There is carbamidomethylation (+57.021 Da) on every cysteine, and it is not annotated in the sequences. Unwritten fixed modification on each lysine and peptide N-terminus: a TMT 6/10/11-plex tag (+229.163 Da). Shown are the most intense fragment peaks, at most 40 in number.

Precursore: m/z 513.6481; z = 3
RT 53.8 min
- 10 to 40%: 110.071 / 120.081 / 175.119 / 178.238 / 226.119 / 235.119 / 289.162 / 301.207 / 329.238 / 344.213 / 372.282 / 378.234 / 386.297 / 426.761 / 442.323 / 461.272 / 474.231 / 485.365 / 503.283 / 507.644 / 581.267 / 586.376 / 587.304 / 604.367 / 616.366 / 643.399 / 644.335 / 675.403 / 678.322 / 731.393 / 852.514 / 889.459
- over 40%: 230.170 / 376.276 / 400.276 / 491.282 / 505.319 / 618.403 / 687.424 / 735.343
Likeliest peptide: VSLGTPHLEK
P(correct): 98%
Monoisotopic mass: 1537.9234 Da
Precursor error: -0.6 ppm
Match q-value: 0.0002
Taxon: Felis catus
Observed mass: 1537.922 Da
Assignments: {"376.276": "y1", "505.319": "y2", "618.403": "y3", "378.234": "y4^2", "852.514": "y5", "426.761": "y5^2", "329.238": "b1", "586.376": "b4", "687.424": "b5", "461.272": "b7^2", "507.644": "precursor-H2O^3", "110.071": "Imm-H", "230.170": "tag ion"}
Another precursor seems to contribute: NFIAQGPYENR, charge 3, m/z 513.27; its peaks: y1 175.119, y2 289.162, b2 491.282, y4 581.267, b3 604.367, b4 675.403, y5 678.322, y6 735.343

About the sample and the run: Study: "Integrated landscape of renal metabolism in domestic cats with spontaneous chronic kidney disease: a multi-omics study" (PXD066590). Sample species: Felis catus. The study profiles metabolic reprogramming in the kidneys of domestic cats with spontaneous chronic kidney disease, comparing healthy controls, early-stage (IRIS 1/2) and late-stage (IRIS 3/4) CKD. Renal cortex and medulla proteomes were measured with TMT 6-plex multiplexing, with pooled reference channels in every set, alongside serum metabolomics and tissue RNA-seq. Sample conditions: material: kidney medulla. Proteins were subjected to digestion with trypsin. Instrument used: Orbitrap Fusion Lumos.